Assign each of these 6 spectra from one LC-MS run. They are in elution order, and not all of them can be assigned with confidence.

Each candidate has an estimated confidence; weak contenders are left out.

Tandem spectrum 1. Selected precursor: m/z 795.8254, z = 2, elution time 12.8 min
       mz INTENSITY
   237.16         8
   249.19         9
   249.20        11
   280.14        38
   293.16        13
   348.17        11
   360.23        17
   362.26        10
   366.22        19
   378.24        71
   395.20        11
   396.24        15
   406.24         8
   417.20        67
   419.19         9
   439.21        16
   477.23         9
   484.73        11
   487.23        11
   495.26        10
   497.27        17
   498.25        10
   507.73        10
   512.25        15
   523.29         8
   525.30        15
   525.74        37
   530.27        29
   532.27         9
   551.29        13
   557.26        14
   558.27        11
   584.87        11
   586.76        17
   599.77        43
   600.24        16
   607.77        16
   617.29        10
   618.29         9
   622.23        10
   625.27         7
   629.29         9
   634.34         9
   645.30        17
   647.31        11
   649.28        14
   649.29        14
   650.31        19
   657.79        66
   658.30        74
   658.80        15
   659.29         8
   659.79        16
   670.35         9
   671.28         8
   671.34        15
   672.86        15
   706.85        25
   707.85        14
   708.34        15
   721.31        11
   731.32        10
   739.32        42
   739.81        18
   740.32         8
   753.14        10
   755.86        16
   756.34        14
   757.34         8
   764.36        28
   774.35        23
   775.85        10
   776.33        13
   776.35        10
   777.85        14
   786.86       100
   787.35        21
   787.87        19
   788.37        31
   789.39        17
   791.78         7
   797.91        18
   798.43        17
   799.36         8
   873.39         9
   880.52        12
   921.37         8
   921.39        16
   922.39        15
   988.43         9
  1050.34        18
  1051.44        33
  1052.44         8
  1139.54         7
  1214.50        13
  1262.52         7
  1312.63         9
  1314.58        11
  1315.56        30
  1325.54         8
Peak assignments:
y2 280.14
y3 417.20
y4 530.27
y5 645.30
y6 774.35
y7 921.39
y8 1050.34
y8++ 525.74
y10 1314.58
y10++ 657.79
y11++ 739.32
b3 378.24
b5 670.35
y4-H2O 512.25
y6-H2O 756.34
b3-H2O 360.23
b4-H2O 523.29
a2 249.20
prec-H2O++ 786.86
y6-H2O isotope 757.34
Top hit: IYTYEM[+15.9949]EDLHTC[+57.0215] (0.99)
Mods: oxidation on M6 and carbamidomethylation on C12
Chemical formula: C68H99N15O25S2
Explained intensity: 35%
Stretches of unproven order: T11-C12

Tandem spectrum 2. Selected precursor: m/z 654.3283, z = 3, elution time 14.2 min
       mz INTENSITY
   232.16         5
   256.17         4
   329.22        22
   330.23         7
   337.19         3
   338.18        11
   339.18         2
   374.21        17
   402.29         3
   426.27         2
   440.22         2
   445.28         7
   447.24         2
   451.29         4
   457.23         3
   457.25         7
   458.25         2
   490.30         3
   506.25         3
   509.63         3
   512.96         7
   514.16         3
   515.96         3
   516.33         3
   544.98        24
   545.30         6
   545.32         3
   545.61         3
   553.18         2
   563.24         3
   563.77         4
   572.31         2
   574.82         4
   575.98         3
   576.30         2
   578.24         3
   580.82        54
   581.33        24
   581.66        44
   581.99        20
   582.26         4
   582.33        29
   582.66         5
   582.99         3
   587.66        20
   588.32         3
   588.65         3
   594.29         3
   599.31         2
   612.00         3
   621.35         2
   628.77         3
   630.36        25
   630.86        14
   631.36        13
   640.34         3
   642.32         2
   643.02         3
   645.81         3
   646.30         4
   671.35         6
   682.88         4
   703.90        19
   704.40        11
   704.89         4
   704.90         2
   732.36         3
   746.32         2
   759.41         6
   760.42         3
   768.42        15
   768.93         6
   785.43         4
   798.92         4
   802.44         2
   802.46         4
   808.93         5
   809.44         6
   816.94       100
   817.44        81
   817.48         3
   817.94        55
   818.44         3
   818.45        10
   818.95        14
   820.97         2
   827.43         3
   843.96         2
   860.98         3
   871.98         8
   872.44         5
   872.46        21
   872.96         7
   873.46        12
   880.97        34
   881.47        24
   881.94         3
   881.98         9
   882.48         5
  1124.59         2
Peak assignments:
y6 802.46
y11++ 630.36
y12++ 703.90
y13++ 768.42
y14++ 816.94
y14+++ 544.98
y15++ 880.97
y15+++ 587.66
b3 329.22
Top hit: TVQPEFVSGDVNEDIRR (0.99)
Mods: none
Chemical formula: C83H133N25O30
Explained intensity: 26%
Stretches of unproven order: T1-V2, V7-V11, N12-R17

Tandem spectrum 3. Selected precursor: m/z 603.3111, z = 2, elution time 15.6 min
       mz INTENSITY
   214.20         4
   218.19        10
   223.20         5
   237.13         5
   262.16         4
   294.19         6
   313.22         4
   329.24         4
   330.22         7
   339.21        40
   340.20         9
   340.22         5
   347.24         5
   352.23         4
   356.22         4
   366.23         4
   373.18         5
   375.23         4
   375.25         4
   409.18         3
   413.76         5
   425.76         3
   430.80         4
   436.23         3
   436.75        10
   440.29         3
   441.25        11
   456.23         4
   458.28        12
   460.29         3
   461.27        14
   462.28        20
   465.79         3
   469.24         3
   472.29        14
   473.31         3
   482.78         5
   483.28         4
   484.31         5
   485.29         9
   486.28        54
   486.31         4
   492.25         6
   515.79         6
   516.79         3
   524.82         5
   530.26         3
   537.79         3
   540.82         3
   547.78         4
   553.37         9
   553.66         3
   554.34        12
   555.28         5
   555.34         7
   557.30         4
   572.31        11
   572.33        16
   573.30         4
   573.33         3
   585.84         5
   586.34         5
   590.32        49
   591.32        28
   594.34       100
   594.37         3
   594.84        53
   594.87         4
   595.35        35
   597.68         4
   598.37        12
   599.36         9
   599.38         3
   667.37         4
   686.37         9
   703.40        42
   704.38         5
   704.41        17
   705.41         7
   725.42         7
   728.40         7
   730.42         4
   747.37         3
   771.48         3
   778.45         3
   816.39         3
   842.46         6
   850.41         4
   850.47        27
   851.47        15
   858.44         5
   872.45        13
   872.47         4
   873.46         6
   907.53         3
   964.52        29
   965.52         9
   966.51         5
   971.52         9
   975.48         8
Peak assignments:
y2 218.19
y3 347.24
y4 461.27
y5 590.32
y6 703.40
y7 850.47
y8 964.52
b3 356.22
y3-H2O 329.24
y3-NH3 330.22
y5-H2O 572.33
y6-NH3 686.37
b3-NH3 339.21
b4-H2O 485.29
b4-NH3 486.28
b5-H2O 598.37
b6-NH3 728.40
b7-NH3 842.46
b8-NH3 971.52
a2 214.20
prec-H2O++ 594.34
y6 isotope 704.38
y7 isotope 851.47
y8 isotope 965.52
Top hit: QINFLENEAK (0.99)
Mods: none
Chemical formula: C53H84N14O18
Explained intensity: 48%
Stretches of unproven order: Q1-I2, A9-K10

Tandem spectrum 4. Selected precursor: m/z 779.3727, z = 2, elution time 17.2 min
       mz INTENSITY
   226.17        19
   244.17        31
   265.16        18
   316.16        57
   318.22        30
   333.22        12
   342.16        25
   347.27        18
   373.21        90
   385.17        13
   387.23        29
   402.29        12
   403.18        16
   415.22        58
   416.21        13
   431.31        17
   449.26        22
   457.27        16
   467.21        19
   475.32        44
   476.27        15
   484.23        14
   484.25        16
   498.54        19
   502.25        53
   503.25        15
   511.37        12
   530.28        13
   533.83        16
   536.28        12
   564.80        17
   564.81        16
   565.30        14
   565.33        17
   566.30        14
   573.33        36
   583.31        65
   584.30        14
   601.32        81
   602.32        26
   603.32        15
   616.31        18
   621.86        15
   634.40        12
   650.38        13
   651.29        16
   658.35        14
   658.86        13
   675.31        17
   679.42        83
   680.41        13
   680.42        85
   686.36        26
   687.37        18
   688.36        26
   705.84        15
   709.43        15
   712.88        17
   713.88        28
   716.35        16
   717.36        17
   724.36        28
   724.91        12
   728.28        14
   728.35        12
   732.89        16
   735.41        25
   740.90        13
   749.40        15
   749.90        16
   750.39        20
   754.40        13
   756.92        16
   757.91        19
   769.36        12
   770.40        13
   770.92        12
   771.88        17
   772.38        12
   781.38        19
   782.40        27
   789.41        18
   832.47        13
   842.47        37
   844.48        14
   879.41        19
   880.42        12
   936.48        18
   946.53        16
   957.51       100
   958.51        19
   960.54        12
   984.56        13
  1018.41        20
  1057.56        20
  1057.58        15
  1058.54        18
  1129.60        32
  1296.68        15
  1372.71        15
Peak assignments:
y3 347.27
y5 475.32
y7 679.42
y8 842.47
y9 957.51
y13++ 686.36
b3 244.17
b4 373.21
b5 502.25
b6 601.32
b7 716.35
b8 879.41
b9 936.48
y5-H2O 457.27
b3-H2O 226.17
b5-H2O 484.25
b6-H2O 583.31
a6 573.33
y12-H2O or a13 1296.68
prec-H2O++ 770.40
y5 isotope 476.27
b5 isotope 503.25
b6-H2O isotope 584.30
b6 isotope 602.32
y7 isotope 680.41
b8 isotope 880.42
y9 isotope 958.51
Top hit: SVGEEVDYGFGAISK (0.99)
Mods: none
Chemical formula: C69H104N16O25
Explained intensity: 40%
Stretches of unproven order: S1-V2, G11-A12, I13-K15

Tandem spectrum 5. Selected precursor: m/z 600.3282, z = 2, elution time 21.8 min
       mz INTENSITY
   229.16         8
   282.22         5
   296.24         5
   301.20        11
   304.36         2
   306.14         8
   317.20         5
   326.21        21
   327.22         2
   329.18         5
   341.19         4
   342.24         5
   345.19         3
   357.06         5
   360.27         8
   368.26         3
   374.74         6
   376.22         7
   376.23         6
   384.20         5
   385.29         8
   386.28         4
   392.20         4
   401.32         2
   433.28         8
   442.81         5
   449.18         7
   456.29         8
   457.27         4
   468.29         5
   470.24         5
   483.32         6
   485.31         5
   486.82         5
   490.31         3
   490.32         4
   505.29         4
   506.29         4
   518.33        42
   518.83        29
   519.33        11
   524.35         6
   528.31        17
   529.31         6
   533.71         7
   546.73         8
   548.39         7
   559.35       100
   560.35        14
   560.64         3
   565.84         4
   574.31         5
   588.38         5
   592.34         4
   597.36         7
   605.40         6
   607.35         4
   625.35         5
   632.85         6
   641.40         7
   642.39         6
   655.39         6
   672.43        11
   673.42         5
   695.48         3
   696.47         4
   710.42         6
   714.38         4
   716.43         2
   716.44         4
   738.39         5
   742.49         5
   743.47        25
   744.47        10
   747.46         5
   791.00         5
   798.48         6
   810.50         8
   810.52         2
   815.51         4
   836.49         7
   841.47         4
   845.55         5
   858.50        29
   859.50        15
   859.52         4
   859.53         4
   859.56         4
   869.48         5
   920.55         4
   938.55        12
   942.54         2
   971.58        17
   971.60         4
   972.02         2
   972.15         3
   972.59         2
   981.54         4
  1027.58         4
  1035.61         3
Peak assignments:
y5 559.35
y6 672.43
y7 743.47
y8 858.50
y9 971.58
b2 229.16
b3 342.24
b5 528.31
b6 641.40
b7 738.39
y6-NH3 655.39
y8-NH3 841.47
b10-H2O 1035.61
a9 938.55
b5 isotope 529.31
y5 isotope 560.35
y6 isotope 673.42
y7 isotope 744.47
y8 isotope 859.50
Top hit: DLLDAIPDISK (0.99)
Mods: none
Chemical formula: C53H90N12O19
Explained intensity: 38%
Stretches of unproven order: D1-L2, D8-K11

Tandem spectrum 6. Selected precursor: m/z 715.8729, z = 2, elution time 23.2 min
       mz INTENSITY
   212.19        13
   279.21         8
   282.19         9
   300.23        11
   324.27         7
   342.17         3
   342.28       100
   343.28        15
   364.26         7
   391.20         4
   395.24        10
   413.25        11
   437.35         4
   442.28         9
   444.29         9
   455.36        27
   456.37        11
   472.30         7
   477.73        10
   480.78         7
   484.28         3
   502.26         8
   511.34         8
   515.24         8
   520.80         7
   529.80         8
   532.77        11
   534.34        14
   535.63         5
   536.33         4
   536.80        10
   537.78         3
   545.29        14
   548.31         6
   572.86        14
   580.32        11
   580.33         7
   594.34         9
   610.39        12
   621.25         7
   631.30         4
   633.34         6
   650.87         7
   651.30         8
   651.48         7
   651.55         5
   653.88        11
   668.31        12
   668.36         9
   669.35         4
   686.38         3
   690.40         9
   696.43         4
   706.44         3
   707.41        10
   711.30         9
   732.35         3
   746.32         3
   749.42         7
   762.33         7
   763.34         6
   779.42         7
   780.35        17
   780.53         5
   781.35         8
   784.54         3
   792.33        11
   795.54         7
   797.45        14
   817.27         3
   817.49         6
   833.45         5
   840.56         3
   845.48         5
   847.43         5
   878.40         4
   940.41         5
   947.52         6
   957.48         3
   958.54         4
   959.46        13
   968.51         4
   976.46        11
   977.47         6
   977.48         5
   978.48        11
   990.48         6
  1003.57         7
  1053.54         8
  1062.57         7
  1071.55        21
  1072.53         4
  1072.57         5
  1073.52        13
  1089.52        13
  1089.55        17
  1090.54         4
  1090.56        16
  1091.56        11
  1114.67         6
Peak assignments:
y3 342.28
y4 455.36
b5 651.30
b6 780.35
b8 976.46
b9 1089.55
b9++ 545.29
y3-H2O 324.27
y4-H2O 437.35
b5-H2O 633.34
b6-H2O 762.33
b8-H2O 958.54
b8-NH3 959.46
b9-H2O 1071.55
y4 isotope 456.37
b8 isotope 977.47
b9 isotope 1090.54
Top hit: EYKDDEPVLPIL (0.80)

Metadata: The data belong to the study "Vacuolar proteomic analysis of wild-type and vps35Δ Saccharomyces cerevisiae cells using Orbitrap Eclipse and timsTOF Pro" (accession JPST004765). The sample was obtained from Saccharomyces cerevisiae. The sample: strain: BY4741; material: isolated vacuoles; genotype: wild type; time: stationary phase. Enzyme used for proteolysis: trypsin. Fragments were measured at unit resolution, so match them within 0.5 m/z.